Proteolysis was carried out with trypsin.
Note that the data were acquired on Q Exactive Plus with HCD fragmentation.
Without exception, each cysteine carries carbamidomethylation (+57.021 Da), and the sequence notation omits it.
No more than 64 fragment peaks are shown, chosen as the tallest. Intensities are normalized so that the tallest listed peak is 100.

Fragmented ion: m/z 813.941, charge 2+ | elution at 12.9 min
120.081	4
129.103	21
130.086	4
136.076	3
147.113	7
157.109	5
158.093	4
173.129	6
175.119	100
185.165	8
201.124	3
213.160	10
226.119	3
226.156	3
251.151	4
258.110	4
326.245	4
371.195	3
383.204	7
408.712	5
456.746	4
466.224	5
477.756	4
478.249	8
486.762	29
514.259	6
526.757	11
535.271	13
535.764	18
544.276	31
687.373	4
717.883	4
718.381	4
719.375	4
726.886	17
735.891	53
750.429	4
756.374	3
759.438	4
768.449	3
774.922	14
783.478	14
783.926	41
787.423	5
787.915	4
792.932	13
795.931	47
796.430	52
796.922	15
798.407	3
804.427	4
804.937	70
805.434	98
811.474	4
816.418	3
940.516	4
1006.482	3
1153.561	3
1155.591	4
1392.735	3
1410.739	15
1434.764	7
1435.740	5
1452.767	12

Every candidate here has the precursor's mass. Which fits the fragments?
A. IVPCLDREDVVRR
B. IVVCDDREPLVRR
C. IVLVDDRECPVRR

C, i.e. IVLVDDRECPVRR. Series b and y, matched ions: 4 for A, 4 for B and 12 for C.

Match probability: 0.99
Peak annotations: y1 at 175.119 | precursor-NH3++ at 805.434 | precursor-H2O++ at 804.937 | y8++ at 544.276 | y7++ at 486.762 | y8-NH3++ at 535.764 | b12++ at 726.886 | a7 at 783.478 | y8-H2O++ at 535.271 | b12 at 1452.767 | b2 at 213.160 | y7-NH3++ at 478.249 | a2 at 185.165 | b12-H2O at 1434.764 | y6++ at 408.712 | b12-NH3 at 1435.740 | y1-H2O at 157.109 | y1-NH3 at 158.093 | b8 at 940.516 | b12-H2O++ iso1 at 718.381 | y7-H2O++ at 477.756 | b12-H2O++ at 717.883 | b7 at 811.474 | y5 at 687.373 | b3 at 326.245 | y6-H2O at 798.407 | y6 at 816.418